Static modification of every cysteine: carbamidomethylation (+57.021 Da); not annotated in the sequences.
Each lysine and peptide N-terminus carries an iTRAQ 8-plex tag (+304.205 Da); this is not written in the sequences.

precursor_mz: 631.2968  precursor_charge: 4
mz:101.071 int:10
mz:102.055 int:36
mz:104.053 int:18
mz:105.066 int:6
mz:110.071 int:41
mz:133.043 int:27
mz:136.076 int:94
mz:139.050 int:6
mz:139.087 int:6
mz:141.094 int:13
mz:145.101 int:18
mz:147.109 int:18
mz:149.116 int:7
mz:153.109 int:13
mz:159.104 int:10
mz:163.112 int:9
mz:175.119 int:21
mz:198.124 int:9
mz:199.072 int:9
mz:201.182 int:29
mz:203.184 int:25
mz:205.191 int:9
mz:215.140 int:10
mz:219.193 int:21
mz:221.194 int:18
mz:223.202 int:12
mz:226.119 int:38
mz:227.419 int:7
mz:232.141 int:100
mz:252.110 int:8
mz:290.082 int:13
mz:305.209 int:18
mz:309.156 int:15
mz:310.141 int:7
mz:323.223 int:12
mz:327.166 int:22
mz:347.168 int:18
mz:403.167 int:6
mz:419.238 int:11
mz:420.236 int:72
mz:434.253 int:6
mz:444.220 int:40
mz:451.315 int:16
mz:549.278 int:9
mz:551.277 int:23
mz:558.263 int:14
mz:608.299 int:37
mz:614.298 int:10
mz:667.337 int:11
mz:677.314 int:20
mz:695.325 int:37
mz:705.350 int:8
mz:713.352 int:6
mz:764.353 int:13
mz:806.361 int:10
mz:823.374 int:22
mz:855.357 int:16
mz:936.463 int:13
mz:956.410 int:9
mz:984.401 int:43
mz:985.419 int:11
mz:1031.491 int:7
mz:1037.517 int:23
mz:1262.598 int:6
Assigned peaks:
175.119 y1
232.141 y2
347.168 y3
444.220 y4
558.263 y5
823.374 y7
936.463 y8
1037.517 y9
713.352 y12^2+
420.236 b1
551.277 b2
608.299 b3
695.325 b4
855.357 b5
984.401 b6
806.361 y7-NH3
677.314 b4-H2O
667.337 a4
956.410 a6
198.124 internal-PQ-CO
215.140 internal-TI
226.119 internal-PQ
252.110 internal-HN
290.082 internal-CE
309.156 internal-PQT-H2O
327.166 internal-PQT
101.071 immonium Q
102.055 immonium E
104.053 immonium M
110.071 immonium H
133.043 immonium C(cam)
136.076 immonium Y
Leading candidate: DMGSCEIYPQTIQHNPN[+0.9840]GR - confident
Modifications: deamidation on N17
Elemental formula: C98[13C]7H164N31[15N]O36S2
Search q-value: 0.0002
Precursor neutral mass: 2521.158 Da

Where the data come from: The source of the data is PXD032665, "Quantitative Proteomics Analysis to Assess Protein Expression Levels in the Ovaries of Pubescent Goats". In terms of species, the sample is from Capra hircus. Recorded for this sample: strain: Anhui white goat; material: ovary; itraq mix: prepubertal and pubertal ovaries. Digestion of the proteins employed trypsin. Which instrument? Q Exactive HF.